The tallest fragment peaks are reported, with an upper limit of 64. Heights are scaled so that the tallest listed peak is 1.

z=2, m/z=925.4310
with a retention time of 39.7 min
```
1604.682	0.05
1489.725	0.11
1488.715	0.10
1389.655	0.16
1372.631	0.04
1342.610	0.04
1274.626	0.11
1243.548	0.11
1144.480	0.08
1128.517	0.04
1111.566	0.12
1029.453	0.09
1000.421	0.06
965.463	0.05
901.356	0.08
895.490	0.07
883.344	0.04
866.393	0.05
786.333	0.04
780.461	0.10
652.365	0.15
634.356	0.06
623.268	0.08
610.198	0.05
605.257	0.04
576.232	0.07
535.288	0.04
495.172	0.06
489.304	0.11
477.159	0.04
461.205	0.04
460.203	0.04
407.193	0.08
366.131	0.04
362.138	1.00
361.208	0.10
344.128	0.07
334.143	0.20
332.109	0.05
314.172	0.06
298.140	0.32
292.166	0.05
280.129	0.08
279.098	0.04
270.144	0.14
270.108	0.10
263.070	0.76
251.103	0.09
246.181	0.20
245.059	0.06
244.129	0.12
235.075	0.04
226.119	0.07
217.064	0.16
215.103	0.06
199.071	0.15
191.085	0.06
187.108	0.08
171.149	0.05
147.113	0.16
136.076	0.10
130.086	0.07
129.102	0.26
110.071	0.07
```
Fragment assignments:
129.102 y1-H2O
130.086 y1-NH3
136.076 Imm-Y
147.113 y1
187.108 internal DV-CO
199.071 b2-CH4SO
215.103 internal DV
235.075 a2
244.129 internal DK
245.059 b2-H2O
246.181 y2
251.103 internal YS
263.070 b2
279.098 internal DY
292.166 internal KY
298.140 b3-CH4SO
314.172 internal DVV
332.109 internal SED
334.143 a3
344.128 b3-H2O
361.208 y3
362.138 b3
366.131 internal DYS
407.193 internal DKY
460.203 internal SEDK
461.205 b4
489.304 y4
495.172 internal DYSE
535.288 internal DKYK
576.232 b5
634.356 y5-H2O
652.365 y5
780.461 y6
895.490 y7
1111.566 y9
1274.626 y10
1372.631 y11-NH3
1389.655 y11
1488.715 y12
1489.725 y12 isotope
1604.682 b13
Rank 1: M(ox)DVVDYSEDKYKDVK
Posterior probability: 99%
PTMs: oxidation on M1
Precursor error: +1.2 ppm
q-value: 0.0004
Order taken from the database: M1-D2, S7-E8

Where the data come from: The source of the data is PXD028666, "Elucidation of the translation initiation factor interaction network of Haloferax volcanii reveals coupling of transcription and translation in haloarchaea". Sample source (organism): Haloferax volcanii. The study maps the protein-protein interaction network of archaeal translation initiation factors and RNA polymerase subunits in Haloferax volcanii. N-terminally His6-tagged baits were overproduced in deletion or wild-type strains, affinity isolated under high salt, and co-isolated proteins identified by LC-MS/MS, with DHFR-overproducing and empty-vector strains as negative controls, in three biological replicates. Experimental condition: material: cytoplasmic extract, nickel affinity eluate; extract: His6-tag co-affinity isolation, tryptic digest. The digestion used trypsin. Acquisition: HCD on LTQ Orbitrap Velos.